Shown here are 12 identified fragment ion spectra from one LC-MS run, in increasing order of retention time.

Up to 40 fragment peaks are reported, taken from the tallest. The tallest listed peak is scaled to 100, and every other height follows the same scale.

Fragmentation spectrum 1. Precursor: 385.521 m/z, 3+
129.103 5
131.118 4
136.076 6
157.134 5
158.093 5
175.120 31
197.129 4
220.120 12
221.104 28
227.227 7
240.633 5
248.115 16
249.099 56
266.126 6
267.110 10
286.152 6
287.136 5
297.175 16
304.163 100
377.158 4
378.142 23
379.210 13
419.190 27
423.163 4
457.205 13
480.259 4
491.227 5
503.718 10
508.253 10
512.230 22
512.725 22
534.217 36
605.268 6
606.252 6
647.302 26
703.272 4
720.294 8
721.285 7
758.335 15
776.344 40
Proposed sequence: LQHELDDER
Estimated probability: 0.99
PTMs: none; Monoisotopic mass: 1153.5364 Da; Backbone bonds with an ion: 7 of 8; Protein: Unconventional myosin-Vb (myo5b, A0A8M9P3E4); Stretches of unproven order: L1-Q2
Peak identities:
158.093	y1-NH3
175.120	y1
249.099	int HE-H2O
266.126	int QH
267.110	int HE
286.152	y2-H2O
287.136	y2-NH3
304.163	y2
379.210	b3
419.190	y3
457.205	y7(2+)
480.259	a4
491.227	b4-NH3
508.253	b4
512.230	y8-H2O(2+)
512.725	y8-NH3(2+)
534.217	y4
647.302	y5
758.335	y6-H2O
776.344	y6

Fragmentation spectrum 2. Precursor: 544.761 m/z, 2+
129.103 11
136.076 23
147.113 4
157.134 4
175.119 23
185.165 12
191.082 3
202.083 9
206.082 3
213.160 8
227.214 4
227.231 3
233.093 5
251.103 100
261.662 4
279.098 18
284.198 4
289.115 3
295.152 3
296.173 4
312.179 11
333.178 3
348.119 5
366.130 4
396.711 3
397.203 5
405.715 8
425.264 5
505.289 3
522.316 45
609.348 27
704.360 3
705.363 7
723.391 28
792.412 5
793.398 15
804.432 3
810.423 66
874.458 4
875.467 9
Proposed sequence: DYSNSPLHR
Estimated probability: 0.99
PTMs: none; Monoisotopic mass: 1087.5047 Da; Backbone bonds with an ion: 7 of 8; Stretches of unproven order: D1-Y2
Peak identities:
136.076	imm Y
175.119	y1
202.083	int SN
251.103	a2
261.662	y4(2+)
279.098	b2
289.115	int SNS
295.152	y2-NH3
296.173	y5-H2O(2+)
312.179	y2
348.119	b3-H2O
366.130	b3
396.711	y7-H2O(2+)
397.203	y7-NH3(2+)
405.715	y7(2+)
425.264	y3
505.289	y4-NH3
522.316	y4
609.348	y5
723.391	y6
792.412	y7-H2O
793.398	y7-NH3
810.423	y7

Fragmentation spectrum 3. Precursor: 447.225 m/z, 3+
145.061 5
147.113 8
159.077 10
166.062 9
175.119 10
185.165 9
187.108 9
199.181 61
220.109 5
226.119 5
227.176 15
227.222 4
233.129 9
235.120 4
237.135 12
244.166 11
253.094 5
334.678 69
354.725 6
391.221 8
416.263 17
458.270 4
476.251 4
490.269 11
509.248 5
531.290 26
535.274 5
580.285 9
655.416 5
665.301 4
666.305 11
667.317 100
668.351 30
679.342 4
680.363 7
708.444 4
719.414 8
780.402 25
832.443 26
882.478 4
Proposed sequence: TGSDPYSM(+15.99)LKPK
Estimated probability: 0.90
PTMs: oxidation on M8; Monoisotopic mass: 1338.6490 Da; Backbone bonds with an ion: 6 of 11; Protein: Cytochrome c oxidase subunit 5B, mitochondrial (cox5ba, Q6IQU9); Stretches of unproven order: T1-G2, S3-D4, S7-K10
Peak identities:
147.113	y1
159.077	b2
244.166	y2
458.270	y8-CH4SO(2+)
490.269	y8(2+)
655.416	y6-CH4SO
719.414	y6
882.478	y7

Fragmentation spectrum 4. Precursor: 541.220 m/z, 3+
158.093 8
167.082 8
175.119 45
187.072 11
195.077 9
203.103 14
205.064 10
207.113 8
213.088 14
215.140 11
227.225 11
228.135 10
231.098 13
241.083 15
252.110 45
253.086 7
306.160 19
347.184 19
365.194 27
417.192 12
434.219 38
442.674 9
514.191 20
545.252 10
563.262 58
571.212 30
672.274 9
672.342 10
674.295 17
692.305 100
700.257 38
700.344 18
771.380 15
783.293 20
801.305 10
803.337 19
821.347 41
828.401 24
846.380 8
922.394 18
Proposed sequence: HNLC[+45.9877]GETEEEQMR
Estimated probability: 0.90
Protein: glutathione transferase (gstm.1, Q6PFJ6)
Peak identities:
158.093	y1-NH3
175.119	y1
187.072	int GE
203.103	int ET-CO
213.088	int ET-H2O
228.135	int NL
231.098	int ET
252.110	b2
306.160	y2
347.184	b3-H2O
365.194	b3
417.192	y3-NH3
434.219	y3
514.191	b4
545.252	y4-H2O
563.262	y4
571.212	b5
674.295	y5-H2O
692.305	y5
700.257	b6
783.293	b7-H2O
801.305	b7
803.337	y6-H2O
821.347	y6
922.394	y7

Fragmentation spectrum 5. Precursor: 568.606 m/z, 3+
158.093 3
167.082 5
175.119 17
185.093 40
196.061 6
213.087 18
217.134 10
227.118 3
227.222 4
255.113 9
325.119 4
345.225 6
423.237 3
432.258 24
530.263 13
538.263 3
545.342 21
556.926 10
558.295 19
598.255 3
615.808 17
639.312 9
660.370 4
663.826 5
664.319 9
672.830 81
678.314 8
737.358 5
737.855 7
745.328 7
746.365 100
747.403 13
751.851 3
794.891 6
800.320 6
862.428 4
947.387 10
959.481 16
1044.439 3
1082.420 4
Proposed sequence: DPFNDRPDSDLSAVR
Estimated probability: 0.99
PTMs: none; Monoisotopic mass: 1702.7911 Da; Backbone bonds with an ion: 13 of 14; Protein: Cytoplasmic polyadenylation element-binding protein 1 (cpeb1, Q9YGX5); Stretches of unproven order: A13-V14
Peak identities:
158.093	y1-NH3
175.119	y1
185.093	a2
213.087	b2
345.225	y3
432.258	y4
530.263	y14(3+)
545.342	y5
558.295	y10(2+)
615.808	y11(2+)
660.370	y6
663.826	y12-H2O(2+)
664.319	y12-NH3(2+)
672.830	y12(2+)
737.358	y13-H2O(2+)
737.855	y13-NH3(2+)
745.328	b6
746.365	y13(2+)
747.403	y7
794.891	y14(2+)
862.428	y8
959.481	y9
1044.439	b9

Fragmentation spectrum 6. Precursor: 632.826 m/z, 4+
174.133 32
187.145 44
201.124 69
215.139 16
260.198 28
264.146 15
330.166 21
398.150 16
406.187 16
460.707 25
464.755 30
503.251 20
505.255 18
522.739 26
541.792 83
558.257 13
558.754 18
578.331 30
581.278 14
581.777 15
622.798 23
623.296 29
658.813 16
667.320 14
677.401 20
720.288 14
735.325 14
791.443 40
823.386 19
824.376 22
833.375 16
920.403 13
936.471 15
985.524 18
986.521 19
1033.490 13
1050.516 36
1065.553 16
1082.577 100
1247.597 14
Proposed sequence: SIEMHHQGLQTALPGHNVGFNIK
Estimated probability: 0.99
PTMs: none; Monoisotopic mass: 2527.2754 Da; Backbone bonds with an ion: 14 of 22; Protein: Elongation factor 1-alpha (eef1a1l3, Q7ZWA1); Stretches of unproven order: S1-I2, M4-H6, Q7-G8, T11-A12, G19-N21, I22-K23
Peak identities:
201.124	b2
260.198	y2
330.166	b3
398.150	int EMH
406.187	int PGHN
460.707	b8(2+)
464.755	y8(2+)
505.255	int PGHNV
541.792	y10(2+)
578.331	y5
581.278	b10(2+)
581.777	b10(2+) 13C
622.798	b11-H2O(2+)
623.296	b11-H2O(2+) 13C
658.813	b12-NH3(2+)
667.320	b12(2+)
677.401	y6
735.325	b6
791.443	y7
920.403	b8
985.524	y9
986.521	y9 13C
1033.490	b9
1065.553	y10-NH3
1082.577	y10

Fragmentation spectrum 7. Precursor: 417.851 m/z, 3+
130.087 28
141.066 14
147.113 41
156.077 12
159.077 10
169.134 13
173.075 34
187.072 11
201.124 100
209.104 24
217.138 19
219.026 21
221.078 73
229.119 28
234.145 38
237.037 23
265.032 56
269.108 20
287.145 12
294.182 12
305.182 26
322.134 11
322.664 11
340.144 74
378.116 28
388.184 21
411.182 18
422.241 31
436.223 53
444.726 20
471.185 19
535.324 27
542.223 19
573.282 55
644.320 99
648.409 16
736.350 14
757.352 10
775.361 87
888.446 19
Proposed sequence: VC[+45.9877]DLMAHMASK
Estimated probability: 0.90
Protein: Glyceraldehyde-3-phosphate dehydrogenase (gapdh, Q5XJ10)
Peak identities:
130.087	y1-NH3
141.066	int AS-H2O
147.113	y1
159.077	int AS
201.124	int DL-CO
209.104	int AH
221.078	a2
229.119	int DL
234.145	y2
237.037	int C[+45.9877]D-CO
265.032	int C[+45.9877]D
269.108	int HM
287.145	y5(2+)
305.182	y3
322.664	y6(2+)
340.144	int MAH
378.116	int C[+45.9877]DL
388.184	y7(2+)
411.182	int AHMA
436.223	y4
444.726	y8(2+)
471.185	int MAHM
573.282	y5
644.320	y6
757.352	y7-H2O
775.361	y7
888.446	y8

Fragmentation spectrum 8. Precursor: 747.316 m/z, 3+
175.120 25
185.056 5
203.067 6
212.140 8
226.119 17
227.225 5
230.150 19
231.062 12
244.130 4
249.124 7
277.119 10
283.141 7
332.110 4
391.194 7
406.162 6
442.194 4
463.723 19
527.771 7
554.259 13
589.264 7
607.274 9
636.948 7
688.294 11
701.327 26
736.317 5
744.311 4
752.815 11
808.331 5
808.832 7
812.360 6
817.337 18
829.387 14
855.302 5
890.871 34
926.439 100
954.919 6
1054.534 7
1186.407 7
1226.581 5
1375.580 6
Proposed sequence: DDTKFEEC[+45.9877]GDKPQFYTDR
Estimated probability: 0.90
Protein: Sodium/potassium-transporting ATPase subunit beta (atp1b1a, Q6NYH5)
Peak identities:
175.120	y1
203.067	a2
212.140	int TK-H2O
226.119	int PQ
230.150	int TK
231.062	b2
244.130	int DK
249.124	int FE-CO
277.119	int FE
332.110	b3
391.194	y3
406.162	int FEE
442.194	b4-H2O
463.723	y7(2+)
527.771	y8(2+)
554.259	y4
589.264	b5-H2O
607.274	b5
636.948	y15(3+)
688.294	y11(2+)
701.327	y5
736.317	b6
752.815	y12(2+)
808.331	y13-H2O(2+)
808.832	y13-H2O(2+) 13C
812.360	y6-NH3
817.337	y13(2+)
829.387	y6
890.871	y14(2+)
926.439	y7
954.919	y15(2+)
1054.534	y8
1186.407	b10
1226.581	y10
1375.580	y11

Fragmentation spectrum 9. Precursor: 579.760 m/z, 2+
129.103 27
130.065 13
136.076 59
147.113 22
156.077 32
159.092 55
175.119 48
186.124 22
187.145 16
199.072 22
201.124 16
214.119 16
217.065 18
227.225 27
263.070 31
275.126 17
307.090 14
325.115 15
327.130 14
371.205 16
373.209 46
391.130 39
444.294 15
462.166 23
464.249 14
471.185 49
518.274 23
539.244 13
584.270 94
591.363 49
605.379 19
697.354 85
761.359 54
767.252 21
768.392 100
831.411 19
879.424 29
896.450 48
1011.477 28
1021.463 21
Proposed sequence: M[+15.9949]DQAIIFC[+45.9877]R
Estimated probability: 0.90
Protein: ATP-dependent RNA helicase (ddx1, F1R2L8)
Peak identities:
175.119	y1
199.072	b2-CH4SO
263.070	b2
307.090	y2-NH3
327.130	b3-CH4SO
391.130	b3
462.166	b4
471.185	y3
584.270	y4
697.354	y5
768.392	y6
879.424	y7-NH3
896.450	y7
1011.477	y8
Probable co-eluting peptide: RDVFQDFSELEPEK [z=3] - y1 147.113, b3 371.205, y3 373.209, b4 518.274, b6 761.359, y7 831.411

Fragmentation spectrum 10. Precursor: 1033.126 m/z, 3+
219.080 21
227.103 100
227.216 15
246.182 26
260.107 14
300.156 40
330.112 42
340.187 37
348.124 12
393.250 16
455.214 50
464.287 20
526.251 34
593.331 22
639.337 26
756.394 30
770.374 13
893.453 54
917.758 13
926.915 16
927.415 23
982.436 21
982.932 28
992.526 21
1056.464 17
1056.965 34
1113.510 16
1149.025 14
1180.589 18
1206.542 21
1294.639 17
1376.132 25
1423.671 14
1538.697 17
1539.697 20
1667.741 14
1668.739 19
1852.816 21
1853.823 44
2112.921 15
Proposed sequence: MSEPEIDALMQGQEDENGMVHYEAFVK
Estimated probability: 0.99
PTMs: none; Monoisotopic mass: 3096.3515 Da; Backbone bonds with an ion: 16 of 26; Protein: Fast skeletal muscle myosin light polypeptide 3 (mylz3, Q9I8U7); Stretches of unproven order: M1-S2, P4-L9, M10-Q11, G12-Q13, G18-M19, V26-K27
Peak identities:
219.080	b2
227.103	int EP
246.182	y2
260.107	int MQ
300.156	int IDA
330.112	b3-H2O
340.187	int PEI
348.124	b3
393.250	y3
455.214	int PEID
464.287	y4
526.251	int PEIDA
593.331	y5
639.337	int PEIDAL
756.394	y6
893.453	y7
926.915	y16(2+)
927.415	y16(2+) 13C
982.436	y17-NH3(2+)
982.932	y17-NH3(2+) 13C
992.526	y8
1056.464	y18(2+)
1056.965	y18(2+) 13C
1180.589	y10
1294.639	y11
1423.671	y12
1538.697	y13
1539.697	y13 13C
1667.741	y14
1668.739	y14 13C
1852.816	y16
1853.823	y16 13C

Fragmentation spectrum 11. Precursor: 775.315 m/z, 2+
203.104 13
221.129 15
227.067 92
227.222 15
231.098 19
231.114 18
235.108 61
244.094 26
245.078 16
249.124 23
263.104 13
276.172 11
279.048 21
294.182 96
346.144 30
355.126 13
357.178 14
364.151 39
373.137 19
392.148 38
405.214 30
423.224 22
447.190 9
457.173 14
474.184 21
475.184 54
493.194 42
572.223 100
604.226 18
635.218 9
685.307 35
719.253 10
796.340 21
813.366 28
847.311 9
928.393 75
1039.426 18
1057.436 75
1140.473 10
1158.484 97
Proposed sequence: [+42.0106]-SDFTEDQIC[+45.9877]EFK
Estimated probability: 0.90
Protein: Myosin light polypeptide 6 isoform X1 (myl6, F1QWU4)
Peak identities:
203.104	int TE-CO
221.129	int FT-CO
227.067	b2-H2O
231.098	int TE
231.114	int FT-H2O
235.108	int DF-CO
244.094	int DQ
245.078	b2
249.124	int FT
263.104	int DF
276.172	y2-H2O
279.048	int C[+45.9877]E
294.182	y2
355.126	int EDQ-H2O
357.178	int DQI
364.151	a3
373.137	int EDQ
392.148	b3
405.214	y3-H2O
423.224	y3
474.184	int TEDQ
475.184	b4-H2O
493.194	b4
572.223	y4
604.226	b5-H2O
685.307	y5
719.253	b6-H2O
796.340	y6-NH3
813.366	y6
847.311	b7-H2O
928.393	y7
1039.426	y8-H2O
1057.436	y8
1140.473	y9-H2O
1158.484	y9

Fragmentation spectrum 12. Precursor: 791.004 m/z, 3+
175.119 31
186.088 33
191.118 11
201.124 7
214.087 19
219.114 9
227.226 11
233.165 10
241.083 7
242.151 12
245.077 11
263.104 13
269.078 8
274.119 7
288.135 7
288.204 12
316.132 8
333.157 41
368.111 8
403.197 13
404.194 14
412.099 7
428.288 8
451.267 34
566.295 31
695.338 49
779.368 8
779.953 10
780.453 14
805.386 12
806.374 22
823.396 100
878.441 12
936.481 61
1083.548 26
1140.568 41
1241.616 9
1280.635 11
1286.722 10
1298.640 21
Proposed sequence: NAFAC[+45.9877]FDEEGTGFIQEDYLR
Estimated probability: 0.90
Protein: Myosin, light chain 12, genome duplicate 2 isoform X1 (myl12.2, A0AC58GGZ0)
Peak identities:
175.119	y1
186.088	b2
191.118	int AF-CO
219.114	int AF
242.151	int IQ
245.077	int DE
263.104	int FD
288.204	y2
316.132	b3-NH3
333.157	b3
368.111	int FAC[+45.9877]
403.197	y6-H2O(2+)
404.194	b4
412.099	int C[+45.9877]FD
451.267	y3
566.295	y4
695.338	y5
805.386	y6-H2O
806.374	y6-NH3
823.396	y6
936.481	y7
1083.548	y8
1140.568	y9
1241.616	y10
1280.635	y11-H2O
1298.640	y11

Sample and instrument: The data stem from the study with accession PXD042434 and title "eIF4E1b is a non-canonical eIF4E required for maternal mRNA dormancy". Sample species: Danio rerio. Enzymatic digestion was performed using trypsin. Fragmentation | HCD.